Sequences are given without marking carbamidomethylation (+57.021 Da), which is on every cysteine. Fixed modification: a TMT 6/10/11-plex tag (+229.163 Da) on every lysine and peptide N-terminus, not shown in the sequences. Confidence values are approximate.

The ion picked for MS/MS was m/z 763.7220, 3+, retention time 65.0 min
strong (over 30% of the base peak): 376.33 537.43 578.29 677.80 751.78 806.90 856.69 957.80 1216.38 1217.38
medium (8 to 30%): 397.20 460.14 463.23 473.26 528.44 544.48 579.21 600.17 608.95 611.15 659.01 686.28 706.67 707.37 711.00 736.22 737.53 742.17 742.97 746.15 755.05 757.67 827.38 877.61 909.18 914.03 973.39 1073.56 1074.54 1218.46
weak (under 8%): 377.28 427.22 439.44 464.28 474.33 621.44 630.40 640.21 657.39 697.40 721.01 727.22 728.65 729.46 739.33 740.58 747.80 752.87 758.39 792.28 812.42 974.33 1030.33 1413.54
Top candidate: TEPETGEGGEPVAEVDSK
Probability correct: 0.99
Mods: only the fixed ones | Elemental formula: C91[13C]8H159N21[15N]2O38 | Theoretical neutral mass: 2288.1425 Da | Explained intensity: 73% | Bond coverage: 14 of 17
Peak assignments:
376.33	y(1)
377.28	y(1) iso1
439.44	y(6)^2
460.14	b(2)
463.23	y(2)
464.28	y(2) iso1
537.43	y(8)^2
544.48	b(9)^2
578.29	y(3)
579.21	y(3) iso1
608.95	b(10)^2
621.44	y(10)-18^2
630.40	y(10)^2
657.39	b(11)^2
659.01	y(11)^2
686.28	b(4)
706.67	b(12)^2
742.17	b(13)^2
751.78	y(13)^2
757.67	precursor-18^3
806.90	b(14)^2
856.69	b(15)^2
877.61	y(6)
914.03	b(16)^2
957.80	b(17)^2
973.39	b(7)
974.33	b(7) iso1
1030.33	b(8)
1073.56	y(8)
1074.54	y(8) iso1
1216.38	b(10)
1217.38	b(10) iso1

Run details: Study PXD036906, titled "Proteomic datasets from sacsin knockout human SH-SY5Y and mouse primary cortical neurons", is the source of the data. Sample origin: Mus musculus. Protein digestion was performed with trypsin. The fragmentation method was CID. Fragment masses are of low resolution, good to about 0.5 m/z.